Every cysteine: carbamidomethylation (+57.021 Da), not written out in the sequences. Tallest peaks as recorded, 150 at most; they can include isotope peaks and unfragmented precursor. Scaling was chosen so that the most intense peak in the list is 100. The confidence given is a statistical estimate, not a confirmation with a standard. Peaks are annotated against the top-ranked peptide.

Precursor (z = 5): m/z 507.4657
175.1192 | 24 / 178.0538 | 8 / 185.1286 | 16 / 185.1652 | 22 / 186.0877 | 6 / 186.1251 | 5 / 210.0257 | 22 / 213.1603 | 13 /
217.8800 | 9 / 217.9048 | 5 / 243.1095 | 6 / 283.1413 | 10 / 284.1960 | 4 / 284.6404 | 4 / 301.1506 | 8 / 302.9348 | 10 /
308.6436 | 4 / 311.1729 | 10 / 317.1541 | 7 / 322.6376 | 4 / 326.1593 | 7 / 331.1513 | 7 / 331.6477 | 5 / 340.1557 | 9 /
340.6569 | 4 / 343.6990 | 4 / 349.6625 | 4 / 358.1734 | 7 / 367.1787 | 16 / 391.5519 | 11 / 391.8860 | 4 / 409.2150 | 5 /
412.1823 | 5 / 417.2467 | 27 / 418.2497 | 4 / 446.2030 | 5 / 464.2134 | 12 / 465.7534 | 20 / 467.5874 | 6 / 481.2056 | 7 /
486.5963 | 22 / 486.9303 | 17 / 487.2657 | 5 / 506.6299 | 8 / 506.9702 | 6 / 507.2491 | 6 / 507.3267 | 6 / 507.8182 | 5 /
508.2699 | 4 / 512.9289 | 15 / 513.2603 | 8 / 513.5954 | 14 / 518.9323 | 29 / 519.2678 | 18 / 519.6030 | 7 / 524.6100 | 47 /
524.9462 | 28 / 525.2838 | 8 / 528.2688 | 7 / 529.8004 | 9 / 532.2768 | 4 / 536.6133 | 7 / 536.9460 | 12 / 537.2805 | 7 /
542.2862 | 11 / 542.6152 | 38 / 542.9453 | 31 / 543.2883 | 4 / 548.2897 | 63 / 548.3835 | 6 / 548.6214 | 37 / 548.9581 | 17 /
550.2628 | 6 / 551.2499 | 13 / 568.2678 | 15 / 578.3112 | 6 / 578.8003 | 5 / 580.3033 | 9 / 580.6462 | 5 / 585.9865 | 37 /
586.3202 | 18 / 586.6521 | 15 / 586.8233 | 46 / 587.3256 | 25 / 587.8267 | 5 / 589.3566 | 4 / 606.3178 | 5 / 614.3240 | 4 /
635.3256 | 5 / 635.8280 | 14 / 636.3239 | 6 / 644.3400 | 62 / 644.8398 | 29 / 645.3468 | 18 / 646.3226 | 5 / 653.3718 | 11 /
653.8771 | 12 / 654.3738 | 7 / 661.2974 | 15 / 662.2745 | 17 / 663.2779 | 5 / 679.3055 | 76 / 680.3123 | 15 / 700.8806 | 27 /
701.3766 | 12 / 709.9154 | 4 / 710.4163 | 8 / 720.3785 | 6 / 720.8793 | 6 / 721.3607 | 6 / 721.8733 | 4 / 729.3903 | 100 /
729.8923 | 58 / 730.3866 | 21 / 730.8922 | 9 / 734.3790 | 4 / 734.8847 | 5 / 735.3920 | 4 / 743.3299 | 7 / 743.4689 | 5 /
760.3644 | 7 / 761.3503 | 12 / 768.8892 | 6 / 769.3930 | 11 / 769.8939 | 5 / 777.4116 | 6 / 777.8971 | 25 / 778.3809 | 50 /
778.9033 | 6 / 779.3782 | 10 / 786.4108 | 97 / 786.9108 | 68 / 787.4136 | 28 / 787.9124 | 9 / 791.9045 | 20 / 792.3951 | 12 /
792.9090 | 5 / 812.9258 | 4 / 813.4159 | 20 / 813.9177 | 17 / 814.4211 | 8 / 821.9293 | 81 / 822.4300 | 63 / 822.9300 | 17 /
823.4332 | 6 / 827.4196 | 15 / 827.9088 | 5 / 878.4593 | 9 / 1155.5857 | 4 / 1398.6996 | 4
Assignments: y1 (175.1192) | y3 (417.2467) | y4 (532.2768) | y6++ (409.2150) | y7++ (465.7534) | y8++ (529.8004) | y9++ (586.8233) | y9+++ (391.5519) | y10++ (644.3400) | y11++ (700.8806) | y11+++ (467.5874) | y12++ (729.3903) | y12+++ (486.5963) | y13++ (786.4108) | y13+++ (524.6100) | y14++ (821.9293) | y14+++ (548.2897) | y15+++ (585.9865) | b3 (301.1506) | b4 (464.2134) | b5 (551.2499) | b6 (679.3055) | b6++ (340.1557) | b7 (778.3809) | y9-NH3++ (578.3112) | y10-H2O++ (635.3256) | y10-NH3++ (635.8280) | y12-H2O++ (720.3785) | y13-H2O++ (777.4116) | y13-NH3++ (777.8971) | y14-H2O++ (812.9258) | y14-NH3++ (813.4159) | b3-H2O (283.1413) | b4-H2O (446.2030) | b6-H2O (661.2974) | b6-NH3 (662.2745) | b6-H2O++ (331.1513) | b6-NH3++ (331.6477) | b7-H2O (760.3644) | b7-NH3 (761.3503) | internal LA (185.1286) | internal VL-CO (185.1652) | internal AN (186.0877) | internal GK (186.1251) | internal VL (213.1603) | internal ANG (243.1095) | internal VLA (284.1960) | internal DNK (358.1734) | b6++ isotope (340.6569) | y9+++ isotope (391.8860) | y3 isotope (418.2497) | y12+++ isotope (486.9303) | y12+++ 2nd isotope (487.2657) | y13+++ isotope (524.9462) | y13+++ 2nd isotope (525.2838) | y14+++ isotope (548.6214) | y14+++ 2nd isotope (548.9581) | y15+++ isotope (586.3202) | y15+++ 2nd isotope (586.6521) | y9++ isotope (587.3256) | y9++ 2nd isotope (587.8267) | y10-NH3++ isotope (636.3239) | y10++ isotope (644.8398) | y10++ 2nd isotope (645.3468) | b6-NH3 isotope (663.2779) | b6 isotope (680.3123) | y11++ isotope (701.3766) | y12-H2O++ isotope (720.8793) | y12++ isotope (729.8923) | b7 isotope (779.3782) | y13++ isotope (786.9108) | y13++ 2nd isotope (787.4136) | y13++ 3rd isotope (787.9124) | y14-NH3++ isotope (813.9177) | y14-NH3++ 2nd isotope (814.4211) | y14++ isotope (822.4300) | y14++ 2nd isotope (822.9300) | y14++ 3rd isotope (823.4332)
Best hit: DGKYSQVLANGLDNKLREDLER
Posterior probability: 99%
Mods: none
Molecular formula: C107H177N33O38
Theoretical neutral mass: 2532.2932 Da
Matched intensity: 72%
Cleavages seen: 17 of 21
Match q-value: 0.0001
From protein: Small ribosomal subunit protein uS13 (RPS18, P62269)
Location: 92-113
Organism: Homo sapiens
Precursor neutral mass: 2532.292 Da

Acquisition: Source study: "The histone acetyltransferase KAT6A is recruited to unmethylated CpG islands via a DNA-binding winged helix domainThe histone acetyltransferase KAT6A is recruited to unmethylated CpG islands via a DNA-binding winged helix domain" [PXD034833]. Origin (species): Homo sapiens. The protease here was trypsin. MS2 spectra: HCD, acquired on Q Exactive HF.